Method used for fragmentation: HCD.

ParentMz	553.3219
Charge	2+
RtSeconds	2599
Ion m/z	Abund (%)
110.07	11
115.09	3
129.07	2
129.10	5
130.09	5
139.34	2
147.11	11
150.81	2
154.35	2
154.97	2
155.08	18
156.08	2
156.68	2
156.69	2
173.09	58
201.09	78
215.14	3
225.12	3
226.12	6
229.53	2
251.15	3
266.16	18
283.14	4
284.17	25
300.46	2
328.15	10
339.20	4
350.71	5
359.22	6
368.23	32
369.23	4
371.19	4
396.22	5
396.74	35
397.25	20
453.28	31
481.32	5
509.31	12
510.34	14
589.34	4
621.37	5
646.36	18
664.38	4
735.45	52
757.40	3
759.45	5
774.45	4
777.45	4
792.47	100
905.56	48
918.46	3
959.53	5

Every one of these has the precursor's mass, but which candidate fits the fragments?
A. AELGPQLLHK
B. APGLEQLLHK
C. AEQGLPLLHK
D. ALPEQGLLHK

Answer: A

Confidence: near certain, 99%
Interpreted peaks: y1 (147.11) | y2 (284.17) | y3 (397.25) | y4 (510.34) | y6 (735.45) | y6 2+ (368.23) | y7 (792.47) | y7 2+ (396.74) | y8 (905.56) | y8 2+ (453.28) | b2 (201.09) | b4 (371.19) | b9 (959.53) | y1-H2O (129.10) | y1-NH3 (130.09) | y2-H2O (266.16) | y5-NH3 (621.37) | a2 (173.09) | GP internal (155.08) | PQ internal (226.12) | LH internal (251.15) | GPQ internal (283.14) | PQL internal (339.20) | LGPQ internal (396.22) | PQLLH internal (589.34) | immonium H (110.07)